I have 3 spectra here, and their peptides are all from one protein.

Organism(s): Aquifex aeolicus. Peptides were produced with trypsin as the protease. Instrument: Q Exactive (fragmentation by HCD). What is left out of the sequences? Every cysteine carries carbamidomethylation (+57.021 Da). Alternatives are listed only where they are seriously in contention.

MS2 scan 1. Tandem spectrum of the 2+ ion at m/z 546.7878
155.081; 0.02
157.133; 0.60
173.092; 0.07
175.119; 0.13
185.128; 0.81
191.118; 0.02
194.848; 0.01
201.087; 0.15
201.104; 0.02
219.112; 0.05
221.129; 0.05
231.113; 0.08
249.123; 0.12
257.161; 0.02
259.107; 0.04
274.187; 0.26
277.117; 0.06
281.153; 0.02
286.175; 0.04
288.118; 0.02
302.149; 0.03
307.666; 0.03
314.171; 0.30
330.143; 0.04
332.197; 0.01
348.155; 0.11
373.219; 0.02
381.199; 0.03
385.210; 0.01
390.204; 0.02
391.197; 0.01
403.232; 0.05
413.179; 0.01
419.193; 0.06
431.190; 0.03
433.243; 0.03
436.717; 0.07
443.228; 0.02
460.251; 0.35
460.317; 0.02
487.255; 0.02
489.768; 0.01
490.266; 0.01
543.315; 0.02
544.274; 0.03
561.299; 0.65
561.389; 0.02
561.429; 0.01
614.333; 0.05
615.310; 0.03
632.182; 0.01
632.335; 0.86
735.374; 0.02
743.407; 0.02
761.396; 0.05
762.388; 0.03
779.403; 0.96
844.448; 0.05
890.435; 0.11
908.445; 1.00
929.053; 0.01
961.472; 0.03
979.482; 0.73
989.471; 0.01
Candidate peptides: {"IAEFATGEVR": "secure"}
Ions assigned:
  175.119 y1+ +R
  274.187 y2+ +V
  403.232 y3+ +E
  460.251 y4+ +G
  561.299 y5+ +T
  281.153 y5++
  632.335 y6+ +A
  779.403 y7+ +F
  390.204 y7++
  908.445 y8+ +E
  979.482 y9+ +A
  185.128 b2+ +IA
  314.171 b3+ +E
  257.161 y2-NH3+
  544.274 y5-NH3+
  307.666 y6-H2O++
  761.396 y7-H2O+
  381.199 y7-H2O++
  890.435 y8-H2O+
  961.472 y9-H2O+
  443.228 b4-H2O+
  615.310 b6-H2O+
  157.133 a2+
  286.175 a3+
  155.081 int AT-H2O
  173.092 int AT
  191.118 int FA-CO
  201.087 int AE
  219.112 int FA
  249.123 int EF-CO
  259.107 int EF-H2O
  277.117 int EF
  288.118 int TGE
  330.143 int AEF-H2O
  348.155 int AEF
  419.193 int AEFA

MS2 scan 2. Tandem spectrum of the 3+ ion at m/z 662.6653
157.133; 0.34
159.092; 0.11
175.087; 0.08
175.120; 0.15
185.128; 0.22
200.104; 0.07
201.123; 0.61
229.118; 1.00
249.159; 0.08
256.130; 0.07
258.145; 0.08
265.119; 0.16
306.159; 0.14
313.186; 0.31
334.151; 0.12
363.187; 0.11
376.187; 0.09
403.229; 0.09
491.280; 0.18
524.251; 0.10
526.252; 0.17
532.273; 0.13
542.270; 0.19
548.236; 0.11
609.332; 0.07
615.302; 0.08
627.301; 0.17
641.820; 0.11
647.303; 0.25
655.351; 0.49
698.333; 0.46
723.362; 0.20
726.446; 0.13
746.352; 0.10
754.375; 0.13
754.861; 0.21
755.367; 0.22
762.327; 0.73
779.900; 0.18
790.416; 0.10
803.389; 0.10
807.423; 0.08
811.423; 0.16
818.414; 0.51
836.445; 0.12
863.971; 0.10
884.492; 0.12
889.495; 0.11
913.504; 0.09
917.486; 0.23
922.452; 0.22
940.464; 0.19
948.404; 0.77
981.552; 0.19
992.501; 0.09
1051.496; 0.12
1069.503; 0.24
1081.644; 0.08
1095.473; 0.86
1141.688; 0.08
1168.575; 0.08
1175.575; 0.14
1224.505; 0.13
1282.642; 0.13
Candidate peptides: {"RSPNSLYVEELATYSEK": "secure"}
Ions assigned:
  363.187 y3+ +SEK
  526.252 y4+ +Y
  627.301 y5+ +T
  698.333 y6+ +A
  811.423 y7+ +L
  940.464 y8+ +E
  1069.503 y9+ +E
  1168.575 y10+ +V
  542.270 b5+
  655.351 b6+ +L
  818.414 b7+ +Y
  917.486 b8+ +V
  1175.575 b10+ +EE
  258.145 y2-H2O+
  922.452 y8-H2O+
  1051.496 y9-H2O+
  524.251 b5-H2O+
  803.389 b14-H2O++
  790.416 a7+
  889.495 a8+

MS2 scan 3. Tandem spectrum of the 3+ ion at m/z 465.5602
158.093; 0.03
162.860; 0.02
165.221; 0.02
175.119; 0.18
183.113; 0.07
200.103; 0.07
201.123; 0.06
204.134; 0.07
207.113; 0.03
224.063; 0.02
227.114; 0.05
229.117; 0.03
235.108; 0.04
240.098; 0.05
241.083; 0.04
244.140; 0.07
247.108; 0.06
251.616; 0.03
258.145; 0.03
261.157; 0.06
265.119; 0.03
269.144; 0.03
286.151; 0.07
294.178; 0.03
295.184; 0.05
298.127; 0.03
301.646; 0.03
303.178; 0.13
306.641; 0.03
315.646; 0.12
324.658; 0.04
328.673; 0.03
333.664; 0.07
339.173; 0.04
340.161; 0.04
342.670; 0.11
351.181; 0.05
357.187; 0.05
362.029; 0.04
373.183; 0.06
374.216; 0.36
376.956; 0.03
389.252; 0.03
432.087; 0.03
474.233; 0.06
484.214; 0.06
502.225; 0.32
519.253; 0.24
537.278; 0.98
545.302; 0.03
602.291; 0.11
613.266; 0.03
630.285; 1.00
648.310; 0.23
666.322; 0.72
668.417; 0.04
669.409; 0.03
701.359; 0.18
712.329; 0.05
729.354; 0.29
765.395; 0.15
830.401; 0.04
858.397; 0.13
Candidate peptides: {"SREEQVEYAQR": "secure"}
Ions assigned:
  175.119 y1+ +R
  303.178 y2+ +Q
  374.216 y3+ +A
  537.278 y4+ +Y
  269.144 y4++
  666.322 y5+ +E
  333.664 y5++
  765.395 y6+ +V
  244.140 b2+ +SR
  373.183 b3+ +E
  502.225 b4+ +E
  251.616 b4++
  630.285 b5+ +Q
  315.646 b5++
  729.354 b6+ +V
  858.397 b7+ +E
  158.093 y1-NH3+
  286.151 y2-NH3+
  357.187 y3-NH3+
  648.310 y5-H2O+
  324.658 y5-H2O++
  227.114 b2-NH3+
  484.214 b4-H2O+
  306.641 b5-H2O++
  712.329 b6-NH3+
  474.233 a4+
  602.291 a5+
  701.359 a6+
  830.401 a7+
  200.103 int AQ
  201.123 int VE-CO
  207.113 int YA-CO
  229.117 int VE
  235.108 int YA

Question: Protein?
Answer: Argininosuccinate synthase (argG, O67213).

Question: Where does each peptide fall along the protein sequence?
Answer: SREEQVEYAQR (151-161), IAEFATGEVR (333-342), RSPNSLYVEELATYSEK (356-372).

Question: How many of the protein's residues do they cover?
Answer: Coverage by residue: 38 of 401 (9%).